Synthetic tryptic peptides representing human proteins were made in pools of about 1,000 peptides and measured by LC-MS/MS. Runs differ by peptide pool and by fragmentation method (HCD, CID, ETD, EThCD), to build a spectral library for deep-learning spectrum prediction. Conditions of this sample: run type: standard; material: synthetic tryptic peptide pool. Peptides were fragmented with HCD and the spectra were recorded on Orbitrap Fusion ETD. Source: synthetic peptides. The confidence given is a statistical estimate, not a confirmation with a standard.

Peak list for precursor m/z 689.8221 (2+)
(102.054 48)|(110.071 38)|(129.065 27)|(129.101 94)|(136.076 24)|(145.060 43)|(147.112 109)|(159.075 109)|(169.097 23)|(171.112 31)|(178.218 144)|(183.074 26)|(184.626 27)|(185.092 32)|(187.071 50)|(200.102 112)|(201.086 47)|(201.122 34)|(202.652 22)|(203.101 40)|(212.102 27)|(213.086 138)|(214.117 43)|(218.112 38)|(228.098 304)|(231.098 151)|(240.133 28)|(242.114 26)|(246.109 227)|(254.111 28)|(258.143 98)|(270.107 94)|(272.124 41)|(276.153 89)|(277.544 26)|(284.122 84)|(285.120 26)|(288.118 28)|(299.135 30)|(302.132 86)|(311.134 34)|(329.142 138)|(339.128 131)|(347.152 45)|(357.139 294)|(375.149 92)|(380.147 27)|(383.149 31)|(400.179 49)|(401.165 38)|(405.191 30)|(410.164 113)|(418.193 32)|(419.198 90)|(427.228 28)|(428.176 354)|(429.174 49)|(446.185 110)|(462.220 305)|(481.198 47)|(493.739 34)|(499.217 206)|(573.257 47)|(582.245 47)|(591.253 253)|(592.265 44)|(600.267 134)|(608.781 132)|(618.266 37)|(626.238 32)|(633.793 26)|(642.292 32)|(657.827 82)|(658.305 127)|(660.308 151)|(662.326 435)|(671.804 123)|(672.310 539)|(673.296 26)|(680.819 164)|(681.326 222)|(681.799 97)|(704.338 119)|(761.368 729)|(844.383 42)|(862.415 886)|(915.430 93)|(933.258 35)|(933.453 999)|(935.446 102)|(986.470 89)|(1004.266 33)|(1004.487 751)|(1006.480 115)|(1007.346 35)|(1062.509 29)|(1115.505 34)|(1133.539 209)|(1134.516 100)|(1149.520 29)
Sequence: SGTEAATGLEGEEK
P(correct): 0.99
Alternative assignments: none found
Calculated monoisotopic mass: 1377.6260 Da
Mass error: +2.7 ppm
Matched intensity: 71%
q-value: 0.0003
Neutral mass: 1377.630 Da
Peptide ends: one end was not made by the enzyme
Order not shown by the fragments: S1-G2
Peak annotations: y1 147.112, y2 276.153, y3 405.191, y4 462.220, y5 591.253, y6 704.338, y7 761.368, y8 862.415, y9 933.453, y10 1004.487, y11 1133.539, b2 145.060, b3 246.109, b4 375.149, b5 446.185, b7 618.266, y1-H2O 129.101, y2-H2O 258.143, y5-H2O 573.257, y8-H2O 844.383, y9-H2O 915.430, y10-H2O 986.470, y10-H2O^2 493.739, y11-H2O 1115.505, y12-H2O^2 608.781, b3-H2O 228.098, b4-H2O 357.139, b5-H2O 428.176, b6-H2O 499.217, b7-H2O 600.267, a3 218.112, a4 347.152, a5 418.193, parent-H2O^2 680.819, internal GT 159.075, internal GL 171.112, internal EA-H2O 183.074, internal EG 187.071, internal EA 201.086, internal TE-CO 203.101, internal TE-H2O 213.086, internal TE 231.098, internal EAA-H2O 254.111, internal GTE-H2O 270.107, internal EAA 272.124, internal TEA-H2O 284.122, internal GTE 288.118, internal TEA 302.132, imm. E 102.054, internal TEA-H2O 13C 285.120, b5-H2O 13C 429.174, y5 13C 592.265, parent-H2O^2 13C 681.326